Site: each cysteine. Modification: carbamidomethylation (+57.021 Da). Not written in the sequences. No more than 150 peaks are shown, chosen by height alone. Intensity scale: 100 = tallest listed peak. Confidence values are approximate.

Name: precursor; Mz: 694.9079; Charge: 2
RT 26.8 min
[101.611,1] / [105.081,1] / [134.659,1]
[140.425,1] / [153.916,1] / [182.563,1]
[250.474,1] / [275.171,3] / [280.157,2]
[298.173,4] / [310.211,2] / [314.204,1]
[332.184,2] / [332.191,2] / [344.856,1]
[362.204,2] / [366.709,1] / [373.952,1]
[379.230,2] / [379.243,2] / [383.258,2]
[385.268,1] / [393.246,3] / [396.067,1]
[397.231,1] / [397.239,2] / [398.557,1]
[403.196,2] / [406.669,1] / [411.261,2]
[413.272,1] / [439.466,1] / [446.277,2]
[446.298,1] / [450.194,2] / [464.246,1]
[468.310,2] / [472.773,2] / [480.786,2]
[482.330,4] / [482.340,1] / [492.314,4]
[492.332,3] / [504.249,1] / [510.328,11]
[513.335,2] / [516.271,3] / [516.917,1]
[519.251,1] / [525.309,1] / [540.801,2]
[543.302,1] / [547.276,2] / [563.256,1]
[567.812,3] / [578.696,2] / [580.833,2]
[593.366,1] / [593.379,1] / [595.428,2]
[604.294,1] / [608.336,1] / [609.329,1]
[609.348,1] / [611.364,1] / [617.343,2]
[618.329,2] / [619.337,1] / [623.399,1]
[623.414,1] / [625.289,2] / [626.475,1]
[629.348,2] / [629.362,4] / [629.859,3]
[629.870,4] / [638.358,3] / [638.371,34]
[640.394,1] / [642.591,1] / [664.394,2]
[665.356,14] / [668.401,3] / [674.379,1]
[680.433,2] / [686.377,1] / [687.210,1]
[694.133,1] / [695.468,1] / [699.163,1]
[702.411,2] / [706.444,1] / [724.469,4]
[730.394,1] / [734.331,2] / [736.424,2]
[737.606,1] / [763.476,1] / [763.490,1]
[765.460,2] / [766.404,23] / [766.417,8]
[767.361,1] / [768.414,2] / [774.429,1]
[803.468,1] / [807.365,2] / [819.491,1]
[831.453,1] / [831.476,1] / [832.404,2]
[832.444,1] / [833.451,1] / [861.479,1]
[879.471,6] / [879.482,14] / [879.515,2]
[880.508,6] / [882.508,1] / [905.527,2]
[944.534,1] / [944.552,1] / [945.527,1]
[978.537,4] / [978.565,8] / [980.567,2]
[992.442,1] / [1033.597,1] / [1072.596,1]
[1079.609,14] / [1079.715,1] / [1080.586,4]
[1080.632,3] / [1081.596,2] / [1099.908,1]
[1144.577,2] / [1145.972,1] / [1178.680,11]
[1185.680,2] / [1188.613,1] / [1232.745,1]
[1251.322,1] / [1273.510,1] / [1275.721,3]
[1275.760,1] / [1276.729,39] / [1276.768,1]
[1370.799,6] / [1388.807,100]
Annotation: y3 +AGK = 275.171 | y4 +G = 332.191 | y6 +YL = 608.336 | y7 +G = 665.356 | y8 +T = 766.404 | y9 +L = 879.482 | y10 +V = 978.565 | y11 +T = 1079.609 | y12 +V = 1178.680 | y13 +P = 1275.721 | y13^2 = 638.371 | b3 +IPV = 310.211 | b4 +T = 411.261 | b5 +V = 510.328 | b6 +L = 623.414 | b7 +T = 724.469 | b9 +GY = 944.552 | b12 +LGA = 1185.680 | y9-H2O = 861.479 | y10-H2O^2 = 480.786 | y12-H2O^2 = 580.833 | y13-H2O^2 = 629.362 | b4-H2O = 393.246 | b5-H2O = 492.314 | b7-H2O = 706.444 | b8-H2O = 763.476 | a5 = 482.330 | prec = 1388.807 | internal-PVT = 298.173 | internal-TVL = 314.204 | internal-VTVL = 413.272 | y13-H2O^2+i = 629.859
Likeliest peptide: IPVTVLTGYLGAGK
Match probability: 99%
Alternatives: -
Molecular formula: C65H109N15O18
Matched intensity: 55%
Bond coverage: 12 of 13
Precursor neutral mass: 1387.801 Da

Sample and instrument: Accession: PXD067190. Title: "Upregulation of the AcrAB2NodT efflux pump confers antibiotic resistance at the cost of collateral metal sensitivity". The biological source of the sample is Caulobacter vibrioides. Sample details: material: whole cells (total protein fraction). The peptides come from proteins digested with trypsin. Run on timsTOF Pro.